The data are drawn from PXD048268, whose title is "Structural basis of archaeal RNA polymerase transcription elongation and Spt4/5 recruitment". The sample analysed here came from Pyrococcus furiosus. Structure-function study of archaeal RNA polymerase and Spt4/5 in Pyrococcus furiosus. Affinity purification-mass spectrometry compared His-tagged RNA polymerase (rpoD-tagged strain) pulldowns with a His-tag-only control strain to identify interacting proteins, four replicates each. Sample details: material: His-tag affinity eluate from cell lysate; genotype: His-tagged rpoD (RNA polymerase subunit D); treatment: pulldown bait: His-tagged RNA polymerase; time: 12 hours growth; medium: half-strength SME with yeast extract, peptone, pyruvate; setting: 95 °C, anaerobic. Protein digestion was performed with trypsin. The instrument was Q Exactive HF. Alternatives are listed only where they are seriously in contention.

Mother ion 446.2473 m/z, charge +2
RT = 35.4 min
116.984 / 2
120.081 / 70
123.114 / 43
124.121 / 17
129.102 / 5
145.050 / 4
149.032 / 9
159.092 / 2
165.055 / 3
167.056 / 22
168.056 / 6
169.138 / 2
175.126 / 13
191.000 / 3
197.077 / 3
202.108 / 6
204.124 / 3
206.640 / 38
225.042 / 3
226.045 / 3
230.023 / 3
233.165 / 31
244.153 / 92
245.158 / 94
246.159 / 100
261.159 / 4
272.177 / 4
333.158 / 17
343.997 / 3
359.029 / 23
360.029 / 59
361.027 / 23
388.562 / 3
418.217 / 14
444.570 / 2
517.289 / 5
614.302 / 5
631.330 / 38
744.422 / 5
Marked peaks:
- 120.081: imm(F)
- 631.330: y(5)
- 233.165: a(2)
- 418.217: y(3)
- 614.302: y(5)-NH3
- 744.422: y(6)
- 517.289: y(4)
- 261.159: b(2)
- 159.092: imm(W)
Ranking:
#1 FLNVGWR (almost certain, 98%)
Modifications: none; Chemical formula: C43H62N12O9; Precursor error: +4.2 ppm; Explained intensity: 22%; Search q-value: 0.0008; Precursor neutral mass: 890.480 Da; Stretches of unproven order: G5-R7